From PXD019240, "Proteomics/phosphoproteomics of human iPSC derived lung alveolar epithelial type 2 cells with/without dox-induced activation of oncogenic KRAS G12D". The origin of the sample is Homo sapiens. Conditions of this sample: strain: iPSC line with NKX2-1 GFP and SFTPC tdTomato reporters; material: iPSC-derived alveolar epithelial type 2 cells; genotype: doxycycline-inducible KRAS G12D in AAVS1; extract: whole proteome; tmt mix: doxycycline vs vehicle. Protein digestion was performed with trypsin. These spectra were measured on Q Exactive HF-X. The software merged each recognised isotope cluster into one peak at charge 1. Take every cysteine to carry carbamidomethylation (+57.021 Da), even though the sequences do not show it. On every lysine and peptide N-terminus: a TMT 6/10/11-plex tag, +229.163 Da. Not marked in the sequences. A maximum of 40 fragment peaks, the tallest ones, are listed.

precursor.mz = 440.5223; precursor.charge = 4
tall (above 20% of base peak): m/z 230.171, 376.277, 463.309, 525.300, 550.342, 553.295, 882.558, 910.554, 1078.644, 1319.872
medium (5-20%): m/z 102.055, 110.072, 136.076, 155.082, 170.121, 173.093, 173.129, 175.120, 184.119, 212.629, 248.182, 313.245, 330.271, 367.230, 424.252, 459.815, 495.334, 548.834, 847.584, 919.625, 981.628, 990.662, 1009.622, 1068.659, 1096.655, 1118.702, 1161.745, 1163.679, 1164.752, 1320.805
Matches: {"HGEKVSLSSK": "99%"}
PTMs: only the fixed ones
Molecular formula: C69[13C]12H138N17[15N]3O22
Precursor error: -0.4 ppm
Backbone bonds with an ion: 9 of 9
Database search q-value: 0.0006
Species: Homo sapiens
Measured neutral mass: 1758.060 Da
Order not shown by the fragments: none
Marked peaks:
102.06 → Imm-E
110.07 → Imm-H
184.12 → b1++
212.63 → b2++
230.17 → cleaved tag
367.23 → b1
376.28 → y1
424.25 → b2
463.31 → y2
525.30 → a3
548.83 → b6++
550.34 → y3
553.30 → b3
882.56 → a4
910.55 → b4
981.63 → a5
1009.62 → b5
1068.66 → a6
1078.64 → b6-H2O
1096.66 → b6